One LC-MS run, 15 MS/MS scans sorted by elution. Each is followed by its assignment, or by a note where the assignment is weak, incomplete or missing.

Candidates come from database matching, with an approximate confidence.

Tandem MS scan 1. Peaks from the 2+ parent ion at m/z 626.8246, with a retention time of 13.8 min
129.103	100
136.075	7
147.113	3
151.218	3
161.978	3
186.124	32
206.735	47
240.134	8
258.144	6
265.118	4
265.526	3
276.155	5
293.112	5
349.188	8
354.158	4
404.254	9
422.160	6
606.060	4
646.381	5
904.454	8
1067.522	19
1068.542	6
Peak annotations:
y1 +K	147.113
y2 +E	276.155
y3 +K	404.254
y5 +IE	646.381
y7 +EE	904.454
y8 +Y	1067.522
b2 +GK	186.124
b3 +Y	349.188
y1-18	129.103
y2-18	258.144
imm(Y)	136.075
Putative IDs:
  GKYEEIEKEK (confidence 99%)
PTMs: none | Backbone bonds with an ion: 6 of 9 | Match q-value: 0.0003 | Protein match: Toprim domain-containing protein (PF1867, Q8TZW0)

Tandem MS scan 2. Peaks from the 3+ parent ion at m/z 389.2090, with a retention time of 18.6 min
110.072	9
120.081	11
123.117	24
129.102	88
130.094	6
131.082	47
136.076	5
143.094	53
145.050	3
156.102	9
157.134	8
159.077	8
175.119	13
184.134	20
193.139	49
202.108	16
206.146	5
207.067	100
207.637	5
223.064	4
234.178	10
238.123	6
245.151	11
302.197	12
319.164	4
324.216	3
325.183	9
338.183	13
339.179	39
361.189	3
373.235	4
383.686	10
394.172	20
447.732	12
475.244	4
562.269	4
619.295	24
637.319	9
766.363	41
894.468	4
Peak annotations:
y1 +R	175.119
y2 +Y	338.183
y3 +H	475.244
y3^2	238.123
y4 +S	562.269
y5 +G	619.295
y6 +F	766.363
y6^2	383.686
y7 +K	894.468
y7^2	447.732
b2 +SA	159.077
a2	131.082
imm(H)	110.072
imm(F)	120.081
imm(Y)	136.076
Putative IDs:
  SALKFGSHYR (confidence 99%)
PTMs: none | Backbone bonds with an ion: 8 of 9 | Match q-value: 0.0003 | Protein match: tRNA-splicing endonuclease (endA, Q8U429)

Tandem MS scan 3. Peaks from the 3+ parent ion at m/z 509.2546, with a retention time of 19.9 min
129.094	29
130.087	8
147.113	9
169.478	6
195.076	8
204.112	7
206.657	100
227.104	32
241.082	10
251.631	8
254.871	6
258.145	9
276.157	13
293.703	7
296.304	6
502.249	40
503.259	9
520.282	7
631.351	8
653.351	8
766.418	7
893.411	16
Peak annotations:
y1 +K	147.113
y2 +E	276.157
y4 +PE	502.249
y4^2	251.631
y9^2	520.282
y1-17	130.087
y2-18	258.145
b2-18	241.082
b8-18	893.411
prec-18^3	503.259
Putative IDs:
  EEEVRPGNIPEEK (confidence 90%)
PTMs: none | Backbone bonds with an ion: 4 of 12 | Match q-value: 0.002 | Protein match: Vitamin B12-dependent ribonucleoside-diphosphate reductase (rnr, E7FHX6)

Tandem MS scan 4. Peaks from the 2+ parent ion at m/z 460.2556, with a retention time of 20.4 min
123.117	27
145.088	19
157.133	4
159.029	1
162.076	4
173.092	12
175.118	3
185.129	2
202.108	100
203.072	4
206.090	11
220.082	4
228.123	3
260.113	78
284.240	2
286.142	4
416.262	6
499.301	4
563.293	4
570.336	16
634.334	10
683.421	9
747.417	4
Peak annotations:
y1 +R	175.118
y4 +GIA	416.262
y5 +M(ox)	563.293
y6 +A	634.334
y7 +I	747.417
b2 +TA	173.092
y5-64	499.301
y6-64	570.336
y7-64	683.421
Putative IDs:
  TAIAM(ox)GIAR (confidence 90%)
PTMs: oxidation on M5 | Backbone bonds with an ion: 5 of 8 | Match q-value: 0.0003 | Protein match: DNA helicase (PFDSM3638_09290, A0A5C0XT38)

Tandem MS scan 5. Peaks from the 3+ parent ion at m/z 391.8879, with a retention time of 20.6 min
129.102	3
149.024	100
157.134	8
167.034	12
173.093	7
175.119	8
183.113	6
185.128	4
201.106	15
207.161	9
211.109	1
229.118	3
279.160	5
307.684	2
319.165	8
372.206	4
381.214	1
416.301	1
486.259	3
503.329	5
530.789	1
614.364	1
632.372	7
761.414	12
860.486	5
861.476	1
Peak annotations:
y1 +R	175.119
y3 +LK	416.301
y4 +S	503.329
y5 +E	632.372
y6 +E	761.414
y6^2	381.214
y7 +V	860.486
y9^2 +AE	530.789
b2 +LA	185.128
y5-18	614.364
y5-18^2	307.684
y6-18^2	372.206
y8-18^2	486.259
a2	157.134
Putative IDs:
  LAEVEESLKR (confidence 99%)
PTMs: none | Backbone bonds with an ion: 8 of 9 | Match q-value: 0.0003 | Protein match: A-type ATP synthase subunit D (atpD, Q8U4A4)

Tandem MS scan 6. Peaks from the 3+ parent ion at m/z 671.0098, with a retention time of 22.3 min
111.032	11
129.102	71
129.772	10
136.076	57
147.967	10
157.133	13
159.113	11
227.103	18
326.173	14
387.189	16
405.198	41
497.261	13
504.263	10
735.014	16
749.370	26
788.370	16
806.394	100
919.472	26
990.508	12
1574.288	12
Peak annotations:
y3 +EEK	405.198
y4 +V	504.263
y7 +GTS	749.370
y8 +G	806.394
y9 +I	919.472
y10 +A	990.508
b2^2 +KK	129.102
y3-18	387.189
y8-18	788.370
int. PE	227.103
int. PEV	326.173
imm(Y)	136.076
Putative IDs:
  KKPEVM(ox)EYAIGGTSVEEK (confidence 90%)
PTMs: oxidation on M6 | Backbone bonds with an ion: 7 of 17 | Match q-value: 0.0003 | Protein match: Large ribosomal subunit protein uL3 (rpl3, Q8TZZ8)

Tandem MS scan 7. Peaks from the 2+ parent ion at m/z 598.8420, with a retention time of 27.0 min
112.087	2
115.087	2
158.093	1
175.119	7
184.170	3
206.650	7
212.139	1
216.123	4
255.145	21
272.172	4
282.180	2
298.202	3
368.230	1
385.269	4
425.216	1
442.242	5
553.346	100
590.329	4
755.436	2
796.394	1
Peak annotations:
y1 +R	175.119
y6	755.436
b4	442.242
b7 +QPE	796.394
y1-17	158.093
b4-17	425.216
prec-17^2	590.329
imm(R-17)	112.087
Putative IDs:
  RGLDQPELLR (confidence 90%)
PTMs: none | Backbone bonds with an ion: 3 of 9 | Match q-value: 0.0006 | Protein match: Phosphoenolpyruvate synthase (ppsA, P42850)

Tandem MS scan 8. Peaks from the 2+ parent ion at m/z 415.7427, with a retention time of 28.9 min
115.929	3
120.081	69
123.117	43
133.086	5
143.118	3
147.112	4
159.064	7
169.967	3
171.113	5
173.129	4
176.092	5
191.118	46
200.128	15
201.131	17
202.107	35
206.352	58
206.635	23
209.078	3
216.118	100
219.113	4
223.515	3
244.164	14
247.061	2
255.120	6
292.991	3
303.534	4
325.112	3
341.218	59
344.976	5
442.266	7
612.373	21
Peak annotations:
y1 +K	147.112
y2 +P	244.164
y3 +P	341.218
y4 +T	442.266
y6 +GI	612.373
b2 +AF	219.113
a2	191.118
imm(F)	120.081
Putative IDs:
  AFGITPPK (confidence 99%)
PTMs: none | Backbone bonds with an ion: 5 of 7 | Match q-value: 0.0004

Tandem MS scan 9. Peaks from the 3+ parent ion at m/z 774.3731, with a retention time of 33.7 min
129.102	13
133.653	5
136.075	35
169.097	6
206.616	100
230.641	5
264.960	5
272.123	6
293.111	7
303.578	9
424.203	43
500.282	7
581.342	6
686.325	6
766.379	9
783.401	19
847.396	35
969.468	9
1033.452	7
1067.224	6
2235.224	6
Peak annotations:
y7	847.396
y7^2	424.203
y9 +GE	1033.452
b4^2	206.616
y4-64	500.282
y7-64	783.401
y9-64	969.468
int. PA	169.097
int. GVD	272.123
int. YE	293.111
imm(Y)	136.075
Putative IDs:
  EKGPTIGVDVYEGEPADM(ox)LER (confidence 60%)

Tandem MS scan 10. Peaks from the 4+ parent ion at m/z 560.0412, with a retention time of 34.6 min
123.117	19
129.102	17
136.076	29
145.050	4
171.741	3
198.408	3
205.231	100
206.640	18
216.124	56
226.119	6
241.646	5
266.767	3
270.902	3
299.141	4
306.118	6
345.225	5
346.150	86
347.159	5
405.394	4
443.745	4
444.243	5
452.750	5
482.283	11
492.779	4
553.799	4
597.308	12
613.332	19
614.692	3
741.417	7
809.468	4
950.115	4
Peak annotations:
y3 +GLR	345.225
y4 +H	482.283
y4^2	241.646
y5 +D	597.308
y7 +IV	809.468
b5	613.332
b6 +K	741.417
b7^2 +Y	452.750
b7-18^2	443.745
imm(Y)	136.076
b7-18^2+i	444.243
Putative IDs:
  RVELDKYYDVM(ox)IVDHGLR (confidence 90%)
PTMs: oxidation on M11 | Backbone bonds with an ion: 7 of 17 | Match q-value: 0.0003 | Protein match: Oxidative cyclase (PF0041, Q8U4N9)

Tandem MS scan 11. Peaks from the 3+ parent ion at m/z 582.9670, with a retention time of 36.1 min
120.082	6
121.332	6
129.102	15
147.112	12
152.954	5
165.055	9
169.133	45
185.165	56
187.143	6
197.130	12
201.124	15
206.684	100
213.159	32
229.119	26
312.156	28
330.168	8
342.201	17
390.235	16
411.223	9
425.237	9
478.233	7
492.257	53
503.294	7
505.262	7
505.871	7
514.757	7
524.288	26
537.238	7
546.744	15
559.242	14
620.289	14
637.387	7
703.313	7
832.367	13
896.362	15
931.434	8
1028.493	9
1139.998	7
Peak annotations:
y1 +K	147.112
y4 +GSV	390.235
y5 +D	505.262
y6 +D	620.289
y8 +EM(ox)	896.362
y10^2 +PV	546.744
b2 +IV	213.159
b3 +E	342.201
y1-18	129.102
y8-64	832.367
y9-64	931.434
y10-64	1028.493
b6-18	637.387
a2	185.165
Putative IDs:
  IVEVTIPVEM(ox)DDGSVK (confidence 99%)
PTMs: oxidation on M10 | Backbone bonds with an ion: 8 of 15 | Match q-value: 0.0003 | Protein match: Glutamate dehydrogenase (gdhA, P80319)

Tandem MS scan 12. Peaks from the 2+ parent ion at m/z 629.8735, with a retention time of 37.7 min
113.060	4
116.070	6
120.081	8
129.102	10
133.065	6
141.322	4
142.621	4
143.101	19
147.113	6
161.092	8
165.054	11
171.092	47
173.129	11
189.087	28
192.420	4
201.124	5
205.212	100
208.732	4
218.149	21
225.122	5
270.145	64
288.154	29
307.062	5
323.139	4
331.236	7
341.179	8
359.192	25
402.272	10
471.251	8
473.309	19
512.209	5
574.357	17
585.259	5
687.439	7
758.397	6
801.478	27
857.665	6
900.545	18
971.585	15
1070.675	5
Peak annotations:
y1 +K	147.113
y2 +A	218.149
y3 +L	331.236
y4 +A	402.272
y5 +A	473.309
y6 +T	574.357
y7 +L	687.439
y8 +N	801.478
y9 +V	900.545
y10 +A	971.585
y11 +V	1070.675
b2 +ST	189.087
b3 +V	288.154
b4 +A	359.192
y1-18	129.102
y2-17	201.124
b3-18	270.145
b4-18	341.179
a2	161.092
Putative IDs:
  STVAVNLTAALAK (confidence 99%)
PTMs: none | Backbone bonds with an ion: 11 of 12 | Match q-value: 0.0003 | Protein match: Iron-sulfur cluster carrier protein (PF1145, Q8U1R0)

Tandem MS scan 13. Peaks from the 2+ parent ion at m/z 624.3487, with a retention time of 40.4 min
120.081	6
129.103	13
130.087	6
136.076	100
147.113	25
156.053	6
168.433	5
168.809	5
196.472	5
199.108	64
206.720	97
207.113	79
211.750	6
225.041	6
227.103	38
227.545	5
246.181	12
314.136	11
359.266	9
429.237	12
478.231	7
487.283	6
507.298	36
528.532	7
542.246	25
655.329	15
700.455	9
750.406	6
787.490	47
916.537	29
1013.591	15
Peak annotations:
y1 +K	147.113
y2 +V	246.181
y3 +L	359.266
y6 +LDI	700.455
y7 +S	787.490
y8 +E	916.537
y9 +P	1013.591
y9^2	507.298
y1-18	129.103
y1-17	130.087
a2	207.113
int. PE-28	199.108
int. PE	227.103
int. PES	314.136
int. SLDI	429.237
int. PESLD	542.246
int. PESLDI	655.329
imm(Y)	136.076
Putative IDs:
  AYPESLDILVK (confidence 99%)
PTMs: none | Backbone bonds with an ion: 7 of 10 | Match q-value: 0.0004 | Protein match: DUF1858 domain-containing protein (PFDSM3638_03455, A0A5C0XQ83)

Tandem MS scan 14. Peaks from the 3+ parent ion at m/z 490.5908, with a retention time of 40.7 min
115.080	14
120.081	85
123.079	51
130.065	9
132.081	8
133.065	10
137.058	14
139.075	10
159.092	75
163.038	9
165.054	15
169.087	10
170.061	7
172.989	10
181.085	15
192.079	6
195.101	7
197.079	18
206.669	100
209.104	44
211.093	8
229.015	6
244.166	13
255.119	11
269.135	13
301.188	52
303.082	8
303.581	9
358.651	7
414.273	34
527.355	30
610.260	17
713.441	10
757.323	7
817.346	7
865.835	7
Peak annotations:
y2 +PK	244.166
y3 +G	301.188
y4 +L	414.273
y5 +L	527.355
y6 +W	713.441
b2 +AH	209.104
b7	610.260
b8 +F	757.323
imm(F)	120.081
imm(W)	159.092
Putative IDs:
  AHSAGADFWLLGPK (confidence 99%)
PTMs: none | Backbone bonds with an ion: 7 of 13 | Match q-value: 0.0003 | Protein match: CobW/HypB/UreG nucleotide-binding domain-containing protein (PF0547, Q8U3C3)

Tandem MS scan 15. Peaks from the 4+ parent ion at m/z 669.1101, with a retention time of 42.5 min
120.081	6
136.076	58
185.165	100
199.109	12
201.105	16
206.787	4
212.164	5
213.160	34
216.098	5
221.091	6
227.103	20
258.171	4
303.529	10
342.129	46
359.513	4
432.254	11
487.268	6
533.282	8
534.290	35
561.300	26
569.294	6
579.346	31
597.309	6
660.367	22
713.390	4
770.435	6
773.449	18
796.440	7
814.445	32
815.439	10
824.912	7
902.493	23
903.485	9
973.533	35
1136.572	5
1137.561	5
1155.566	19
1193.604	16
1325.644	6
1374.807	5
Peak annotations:
y3 +ERK	432.254
y4 +E	561.300
y5 +V	660.367
y6 +L	773.449
y7 +E	902.493
y8 +A	973.533
y8^2	487.268
y9 +Y	1136.572
y10 +G	1193.604
y10^2	597.309
b2 +IV	213.160
a2	185.165
int. TP	199.109
int. TN	216.098
int. GY	221.091
int. PE	227.103
int. PED	342.129
imm(Y)	136.076
Putative IDs:
  IVTNIRDLTPEDLGYAELVEERK (confidence 90%)
PTMs: none | Backbone bonds with an ion: 9 of 22 | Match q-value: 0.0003 | Protein match: Thermosome subunit (PFDSM3638_09940, A0A5C0XS07)

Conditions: The sample under study is from Pyrococcus furiosus. His-tag pulldown on MagneHis beads from lysed cells, acetone precipitation, SDS-PAGE with 23 gel slices, in-gel trypsin digestion, C18 nanoLC, Q Exactive HF DDA Top30; Mascot-merged results per lane. Conditions of this sample: strain: HisOnly; material: His-tag affinity eluate from cell lysate; genotype: plasmid expressing 6xHis-tag only; treatment: pulldown bait: His-tag only (control); time: 12 hours growth; medium: half-strength SME with yeast extract, peptone, pyruvate; setting: 95 °C, anaerobic. Peptides were generated by digestion with trypsin. Analysis was carried out on Q Exactive HF.